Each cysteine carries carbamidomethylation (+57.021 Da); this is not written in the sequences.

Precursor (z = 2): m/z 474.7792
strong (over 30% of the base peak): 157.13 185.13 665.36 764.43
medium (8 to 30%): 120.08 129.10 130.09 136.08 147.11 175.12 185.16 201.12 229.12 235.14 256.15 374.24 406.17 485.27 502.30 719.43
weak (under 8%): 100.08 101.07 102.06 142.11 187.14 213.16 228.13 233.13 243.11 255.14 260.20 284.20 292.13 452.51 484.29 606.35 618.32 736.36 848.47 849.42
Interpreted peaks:
| m/z | ion |
|---|---|
| 157.13 | a2 |
| 185.13 | b2 |
| 665.36 | y5 |
| 764.43 | y6 |
| 136.08 | Y immonium |
| 147.11 | y1 |
| 185.16 | int(LV-28) |
| 374.24 | y3 |
| 502.30 | y4 |
| 129.10 | y1-18 |
| 485.27 | y4-17 |
| 130.09 | y1-17 |
| 406.17 | int(YQN) |
| 292.13 | int(YQ) |
| 260.20 | y2 |
| 484.29 | y4-18 |
| 284.20 | b3 |
| 101.07 | Q immonium |
| 243.11 | int(QN) |
| 213.16 | int(LV) |
| 228.13 | int(NL) |
Possible peptides:
  ALVYQNLK - confident
Modified residues: none
Explained intensity: 74%
Backbone bonds with an ion: 6 of 7
Precursor neutral mass: 947.544 Da

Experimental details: Species sampled: Marchantia polymorpha. Conditions of this sample: run type: fraction series; material: thallus with rhizoids; pooled conditions: Tak-1, Tak-2, Mpfer-1, Mpmri-1; extract: strong cation exchange fractionation; fraction: SCX fraction 5. Peptides were generated by digestion with trypsin. Tandem mass spectra were obtained on Q Exactive Plus by means of HCD fragmentation.